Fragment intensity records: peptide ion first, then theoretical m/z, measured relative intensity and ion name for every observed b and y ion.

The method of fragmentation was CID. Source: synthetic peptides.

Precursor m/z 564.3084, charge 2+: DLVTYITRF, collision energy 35
166.0863 10 y1
229.1183 22 b2
322.1874 14 y2
328.1867 24 b3
423.2350 19 y3
429.2344 14 b4
450.2529 11 y7^2
481.7689 100 b8^2
536.3191 37 y4
592.2977 8 b5
699.3824 24 y5
705.3818 12 b6
800.4301 64 y6
806.4294 10 b7
899.4985 17 y7
962.5306 65 b8

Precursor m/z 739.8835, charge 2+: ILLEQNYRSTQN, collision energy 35
227.1754 8 b2
261.1194 5 y2
340.2595 8 b3
362.1670 3 y3
441.7068 4 y7^2
449.1991 10 y4
469.3021 9 b4
505.7361 5 y8^2
515.7877 2 b8^2
559.3036 8 b9^2
570.2574 5 y9^2
597.3607 11 b5
605.3002 39 y5
609.8275 18 b10^2
626.7994 50 y10^2
673.8568 100 b11^2
683.3415 13 y11^2
711.4036 14 b6
768.3635 20 y6
874.4669 14 b7
882.4064 30 y7
1010.4650 31 y8
1030.5680 45 b8
1117.6000 10 b9
1139.5076 26 y9
1218.6477 30 b10
1252.5917 16 y10
1346.7063 2 b11

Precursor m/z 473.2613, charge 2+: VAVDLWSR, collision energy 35
171.1128 27 b2
175.1190 7 y1
262.1510 12 y2
270.1812 12 b3
338.6743 2 y5^2
385.2082 10 b4
388.2085 34 y6^2
423.7271 4 y7^2
448.2303 37 y3
498.2922 14 b5
561.3143 19 y4
676.3413 64 y5
684.3715 6 b6
771.4036 3 b7
775.4097 100 y6
846.4468 10 y7

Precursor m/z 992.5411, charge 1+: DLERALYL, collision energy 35
514.2620 9 b4
585.2991 3 b5
635.3875 23 y5
698.3832 7 b6
764.4301 8 y6
861.4465 20 b7
877.5142 100 y7